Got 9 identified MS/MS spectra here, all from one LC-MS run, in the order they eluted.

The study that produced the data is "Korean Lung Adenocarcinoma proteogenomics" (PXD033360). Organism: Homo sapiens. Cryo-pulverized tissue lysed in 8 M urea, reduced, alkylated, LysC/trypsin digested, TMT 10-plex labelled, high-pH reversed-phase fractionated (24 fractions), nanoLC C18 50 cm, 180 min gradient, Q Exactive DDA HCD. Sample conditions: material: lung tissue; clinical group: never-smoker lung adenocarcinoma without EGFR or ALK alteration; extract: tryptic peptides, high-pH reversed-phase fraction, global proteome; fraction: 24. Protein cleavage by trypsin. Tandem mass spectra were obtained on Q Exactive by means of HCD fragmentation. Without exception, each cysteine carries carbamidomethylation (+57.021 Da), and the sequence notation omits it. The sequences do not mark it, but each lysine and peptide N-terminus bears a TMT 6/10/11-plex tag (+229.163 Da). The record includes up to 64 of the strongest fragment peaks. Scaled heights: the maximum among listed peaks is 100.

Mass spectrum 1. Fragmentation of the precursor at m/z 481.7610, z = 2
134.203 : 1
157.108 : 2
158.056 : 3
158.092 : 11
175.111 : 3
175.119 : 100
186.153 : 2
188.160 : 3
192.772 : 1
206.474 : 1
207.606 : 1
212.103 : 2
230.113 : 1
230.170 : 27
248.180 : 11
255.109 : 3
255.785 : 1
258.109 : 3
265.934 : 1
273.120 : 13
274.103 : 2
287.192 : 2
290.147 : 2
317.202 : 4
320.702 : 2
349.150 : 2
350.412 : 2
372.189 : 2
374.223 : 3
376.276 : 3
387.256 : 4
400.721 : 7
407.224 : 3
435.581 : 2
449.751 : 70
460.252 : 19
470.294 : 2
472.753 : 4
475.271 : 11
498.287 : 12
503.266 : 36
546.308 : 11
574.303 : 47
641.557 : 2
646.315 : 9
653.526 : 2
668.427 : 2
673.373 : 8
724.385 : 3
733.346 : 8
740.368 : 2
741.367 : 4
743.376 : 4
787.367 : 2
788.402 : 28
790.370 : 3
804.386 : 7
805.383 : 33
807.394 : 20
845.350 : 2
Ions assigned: 175.119 [y1], 290.147 [y2], 460.252 [y4], 646.315 [y6], 317.202 [b1], 374.223 [b2], 503.266 [b3], 574.303 [b4], 673.373 [b5], 788.402 [b6], 157.108 [y1-H2O], 158.092 [y1-NH3], 273.120 [y2-NH3], 372.189 [y3-NH3], 475.271 [a3], 546.308 [a4], 472.753 [prec-H2O²⁺], 258.109 [int GEA], 230.170 [cleaved tag]
Peptide: SGEAVDR (confident)

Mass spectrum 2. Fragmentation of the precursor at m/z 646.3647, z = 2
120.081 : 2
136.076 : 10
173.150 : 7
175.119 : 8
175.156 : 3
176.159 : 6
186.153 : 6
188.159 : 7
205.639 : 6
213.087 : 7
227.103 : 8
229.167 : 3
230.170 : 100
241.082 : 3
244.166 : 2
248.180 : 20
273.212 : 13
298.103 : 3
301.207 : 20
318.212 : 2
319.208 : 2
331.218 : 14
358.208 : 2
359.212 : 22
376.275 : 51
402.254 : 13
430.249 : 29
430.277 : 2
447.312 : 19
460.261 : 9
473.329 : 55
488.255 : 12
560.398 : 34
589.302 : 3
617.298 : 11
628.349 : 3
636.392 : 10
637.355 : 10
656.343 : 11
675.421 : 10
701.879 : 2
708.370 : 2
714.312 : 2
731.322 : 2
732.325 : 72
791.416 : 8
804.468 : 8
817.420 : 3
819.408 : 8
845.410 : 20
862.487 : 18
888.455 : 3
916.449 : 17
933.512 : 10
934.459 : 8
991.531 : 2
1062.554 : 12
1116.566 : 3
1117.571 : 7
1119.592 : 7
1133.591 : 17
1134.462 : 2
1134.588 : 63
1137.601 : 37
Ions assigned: 376.275 [y1], 447.312 [y2], 560.398 [y3], 675.421 [y4], 804.468 [y5], 933.512 [y6], 359.212 [b1], 488.255 [b2], 617.298 [b3], 732.325 [b4], 845.410 [b5], 916.449 [b6], 714.312 [b4-H2O], 331.218 [a1], 460.261 [a2], 589.302 [a3], 817.420 [a5], 888.455 [a6], 637.355 [prec-H2O²⁺], 230.170 [cleaved tag]
Peptide: EEEDLAK (fairly confident)

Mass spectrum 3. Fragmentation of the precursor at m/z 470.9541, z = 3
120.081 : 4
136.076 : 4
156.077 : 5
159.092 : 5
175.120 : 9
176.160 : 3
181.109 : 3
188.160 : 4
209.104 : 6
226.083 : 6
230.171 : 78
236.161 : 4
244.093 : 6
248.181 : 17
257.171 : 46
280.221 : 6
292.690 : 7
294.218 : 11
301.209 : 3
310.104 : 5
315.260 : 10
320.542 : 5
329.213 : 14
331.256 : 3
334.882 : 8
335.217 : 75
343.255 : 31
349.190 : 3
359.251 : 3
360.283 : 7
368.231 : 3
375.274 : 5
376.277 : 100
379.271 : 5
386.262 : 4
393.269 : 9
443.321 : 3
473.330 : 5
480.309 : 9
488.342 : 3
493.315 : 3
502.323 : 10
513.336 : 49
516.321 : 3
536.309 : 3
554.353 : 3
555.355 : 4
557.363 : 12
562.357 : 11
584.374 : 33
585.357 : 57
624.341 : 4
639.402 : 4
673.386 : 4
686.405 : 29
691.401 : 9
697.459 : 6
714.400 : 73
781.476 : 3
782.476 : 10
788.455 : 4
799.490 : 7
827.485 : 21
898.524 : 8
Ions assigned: 376.277 [y1], 513.336 [y2], 257.171 [y2²⁺], 584.374 [y3], 292.690 [y3²⁺], 697.459 [y4], 343.255 [b1], 585.357 [b3], 714.400 [b4], 827.485 [b5], 898.524 [b6], 359.251 [y1-NH3], 315.260 [a1], 443.321 [a2], 557.363 [a3], 686.405 [a4], 799.490 [a5], 181.109 [int AH-CO], 209.104 [int AH], 226.083 [int NE-H2O], 244.093 [int NE], 230.171 [cleaved tag]
Peptide: LQNELAHK (confident)

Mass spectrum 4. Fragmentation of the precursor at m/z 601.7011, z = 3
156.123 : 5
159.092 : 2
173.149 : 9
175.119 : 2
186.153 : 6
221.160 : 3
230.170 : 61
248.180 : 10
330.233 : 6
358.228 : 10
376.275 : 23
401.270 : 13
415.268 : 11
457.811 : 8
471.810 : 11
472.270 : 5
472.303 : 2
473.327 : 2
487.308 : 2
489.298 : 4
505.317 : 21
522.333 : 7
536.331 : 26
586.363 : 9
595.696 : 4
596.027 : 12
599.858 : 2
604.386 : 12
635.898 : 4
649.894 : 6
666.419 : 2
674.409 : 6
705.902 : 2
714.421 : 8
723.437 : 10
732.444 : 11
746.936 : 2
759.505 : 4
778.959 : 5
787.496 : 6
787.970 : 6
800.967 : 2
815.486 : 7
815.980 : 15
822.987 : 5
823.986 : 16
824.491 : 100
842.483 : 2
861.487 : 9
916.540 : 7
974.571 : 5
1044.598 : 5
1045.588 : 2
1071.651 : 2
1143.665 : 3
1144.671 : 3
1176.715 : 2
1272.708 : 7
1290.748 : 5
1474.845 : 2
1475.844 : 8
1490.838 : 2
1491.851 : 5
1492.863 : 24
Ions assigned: 376.275 [y1], 505.317 [y2], 604.386 [y3], 732.444 [y4], 861.487 [y5], 974.571 [y6], 666.419 [y7²⁺], 723.437 [y8²⁺], 358.228 [b1], 472.270 [b2], 415.268 [b3²⁺], 471.810 [b4²⁺], 1071.651 [b5], 536.331 [b5²⁺], 649.894 [b7²⁺], 714.421 [b8²⁺], 487.308 [y2-H2O], 705.902 [b8-NH3²⁺], 330.233 [a1], 595.696 [prec-H2O³⁺], 596.027 [prec-NH3³⁺], 230.170 [cleaved tag]
Peptide: QNKLEQVEK (confident)

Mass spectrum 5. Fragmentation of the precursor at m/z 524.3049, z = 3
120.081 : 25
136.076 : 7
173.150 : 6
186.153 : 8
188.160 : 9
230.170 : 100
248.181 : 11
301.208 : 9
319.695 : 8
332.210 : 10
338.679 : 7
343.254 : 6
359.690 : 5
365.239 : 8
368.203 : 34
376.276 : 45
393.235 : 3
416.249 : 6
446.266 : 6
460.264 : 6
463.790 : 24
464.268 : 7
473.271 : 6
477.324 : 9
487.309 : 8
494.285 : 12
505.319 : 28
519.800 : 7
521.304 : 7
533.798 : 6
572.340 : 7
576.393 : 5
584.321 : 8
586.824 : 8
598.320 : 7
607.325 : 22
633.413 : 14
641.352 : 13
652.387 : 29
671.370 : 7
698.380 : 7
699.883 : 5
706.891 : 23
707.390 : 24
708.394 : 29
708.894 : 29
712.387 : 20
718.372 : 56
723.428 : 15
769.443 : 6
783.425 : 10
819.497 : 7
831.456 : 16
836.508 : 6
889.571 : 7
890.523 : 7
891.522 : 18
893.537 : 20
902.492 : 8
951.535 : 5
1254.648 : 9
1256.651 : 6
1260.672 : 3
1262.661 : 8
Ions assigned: 376.276 [y1], 505.319 [y2], 652.387 [y3], 723.428 [y4], 836.508 [y5], 951.535 [y6], 301.208 [b1], 464.268 [b2], 368.203 [b4²⁺], 460.264 [b6²⁺], 533.798 [b7²⁺], 598.320 [b8²⁺], 487.309 [y2-H2O], 718.372 [b4-NH3], 359.690 [b4-NH3²⁺], 831.456 [b5-NH3], 902.492 [b6-NH3], 120.081 [immonium F], 136.076 [immonium Y], 230.170 [cleaved tag]
Peptide: AYRDLAFEK (confident)

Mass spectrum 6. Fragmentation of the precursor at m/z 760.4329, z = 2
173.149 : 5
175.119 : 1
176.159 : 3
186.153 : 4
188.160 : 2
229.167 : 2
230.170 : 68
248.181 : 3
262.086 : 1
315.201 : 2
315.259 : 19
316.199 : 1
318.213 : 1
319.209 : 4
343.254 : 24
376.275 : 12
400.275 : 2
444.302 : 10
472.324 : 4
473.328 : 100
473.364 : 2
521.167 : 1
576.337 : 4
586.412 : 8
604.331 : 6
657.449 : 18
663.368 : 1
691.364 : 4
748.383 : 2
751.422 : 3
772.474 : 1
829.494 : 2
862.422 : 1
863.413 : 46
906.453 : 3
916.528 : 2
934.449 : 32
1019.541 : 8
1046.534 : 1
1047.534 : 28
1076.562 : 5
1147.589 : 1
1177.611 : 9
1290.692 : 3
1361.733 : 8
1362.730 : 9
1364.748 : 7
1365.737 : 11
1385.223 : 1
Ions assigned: 376.275 [y1], 473.328 [y2], 586.412 [y3], 657.449 [y4], 772.474 [y5], 829.494 [y6], 916.528 [y7], 1076.562 [y8], 1177.611 [y9], 343.254 [b1], 444.302 [b2], 604.331 [b3], 691.364 [b4], 748.383 [b5], 863.413 [b6], 934.449 [b7], 1047.534 [b8], 315.259 [a1], 576.337 [a3], 663.368 [a4], 906.453 [a7], 1019.541 [a8], 751.422 [prec-H2O²⁺], 262.086 [int TC], 230.170 [cleaved tag]
Peptide: ITCSGDALPK (confident)

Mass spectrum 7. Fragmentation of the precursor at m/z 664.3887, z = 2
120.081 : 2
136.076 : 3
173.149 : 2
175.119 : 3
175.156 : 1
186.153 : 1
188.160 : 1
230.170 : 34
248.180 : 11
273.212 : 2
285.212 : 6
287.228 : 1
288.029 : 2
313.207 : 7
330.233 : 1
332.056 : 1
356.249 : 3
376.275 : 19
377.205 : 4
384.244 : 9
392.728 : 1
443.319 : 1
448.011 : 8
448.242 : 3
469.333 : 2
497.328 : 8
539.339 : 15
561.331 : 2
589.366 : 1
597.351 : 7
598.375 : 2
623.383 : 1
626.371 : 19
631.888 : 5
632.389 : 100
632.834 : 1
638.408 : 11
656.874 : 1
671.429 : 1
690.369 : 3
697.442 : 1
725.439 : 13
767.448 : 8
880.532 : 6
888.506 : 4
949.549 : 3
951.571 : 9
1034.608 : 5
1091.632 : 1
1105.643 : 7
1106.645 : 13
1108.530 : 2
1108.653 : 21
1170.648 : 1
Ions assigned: 376.275 [y1], 539.339 [y2], 638.408 [y3], 767.448 [y4], 880.532 [y5], 951.571 [y6], 377.205 [b1], 448.242 [b2], 561.331 [b3], 690.369 [b4], 384.244 [b2-CH4SO], 497.328 [b3-CH4SO], 626.371 [b4-CH4SO], 725.439 [b5-CH4SO], 888.506 [b6-CH4SO], 632.389 [prec-CH4SO²⁺], 136.076 [immonium Y], 230.170 [cleaved tag]
Peptide: M(+15.99)ALEVYK (confident)

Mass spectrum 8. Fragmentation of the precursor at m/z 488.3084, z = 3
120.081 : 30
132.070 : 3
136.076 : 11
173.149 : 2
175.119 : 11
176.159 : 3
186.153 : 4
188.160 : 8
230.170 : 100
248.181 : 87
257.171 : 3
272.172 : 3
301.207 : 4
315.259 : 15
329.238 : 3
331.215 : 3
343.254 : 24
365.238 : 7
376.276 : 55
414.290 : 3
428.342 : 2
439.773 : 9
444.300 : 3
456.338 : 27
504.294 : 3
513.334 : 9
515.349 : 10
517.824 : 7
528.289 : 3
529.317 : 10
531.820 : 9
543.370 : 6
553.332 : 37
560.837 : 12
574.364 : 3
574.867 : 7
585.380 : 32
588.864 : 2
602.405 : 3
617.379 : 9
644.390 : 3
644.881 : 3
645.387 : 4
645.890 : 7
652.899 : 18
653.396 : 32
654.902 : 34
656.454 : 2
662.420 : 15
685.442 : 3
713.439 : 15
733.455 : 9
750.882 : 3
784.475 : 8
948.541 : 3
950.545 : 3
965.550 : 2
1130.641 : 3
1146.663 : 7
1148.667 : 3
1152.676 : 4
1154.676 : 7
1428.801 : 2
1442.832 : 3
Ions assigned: 376.276 [y1], 439.773 [y5²⁺], 504.294 [y6²⁺], 560.837 [y7²⁺], 343.254 [b1], 456.338 [b2], 585.380 [b3], 713.439 [b4], 784.475 [b5], 515.349 [y2-NH3], 662.420 [y3-NH3], 733.455 [y4-NH3], 315.259 [a1], 428.342 [a2], 685.442 [a4], 120.081 [immonium F], 230.170 [cleaved tag]
Peptide: LIEQAFRK (confident)

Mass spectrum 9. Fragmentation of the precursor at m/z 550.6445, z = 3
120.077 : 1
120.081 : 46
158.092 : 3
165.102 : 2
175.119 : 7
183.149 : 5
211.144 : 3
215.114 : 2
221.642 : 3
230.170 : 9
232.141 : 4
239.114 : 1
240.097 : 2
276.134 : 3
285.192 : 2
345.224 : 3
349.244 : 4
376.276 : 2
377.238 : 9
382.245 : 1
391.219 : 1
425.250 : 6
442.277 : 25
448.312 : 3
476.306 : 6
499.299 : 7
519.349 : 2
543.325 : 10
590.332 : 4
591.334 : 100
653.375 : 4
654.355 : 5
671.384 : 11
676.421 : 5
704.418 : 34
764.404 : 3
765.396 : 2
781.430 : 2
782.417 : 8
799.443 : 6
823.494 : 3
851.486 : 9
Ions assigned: 175.119 [y1], 232.141 [y2], 345.224 [y3], 442.277 [y4], 221.642 [y4²⁺], 543.325 [y5], 671.384 [y6], 799.443 [y7], 377.238 [b1], 476.306 [b2], 591.334 [b3], 704.418 [b4], 851.486 [b5], 158.092 [y1-NH3], 215.114 [y2-NH3], 425.250 [y4-NH3], 653.375 [y6-H2O], 654.355 [y6-NH3], 781.430 [y7-H2O], 782.417 [y7-NH3], 391.219 [y7-H2O²⁺], 349.244 [a1], 448.312 [a2], 676.421 [a4], 823.494 [a5], 183.149 [int PL-CO], 211.144 [int PL], 276.134 [int FQ], 120.081 [immonium F], 230.170 [cleaved tag]
Peptide: FVDIFQQTPLGR (confident)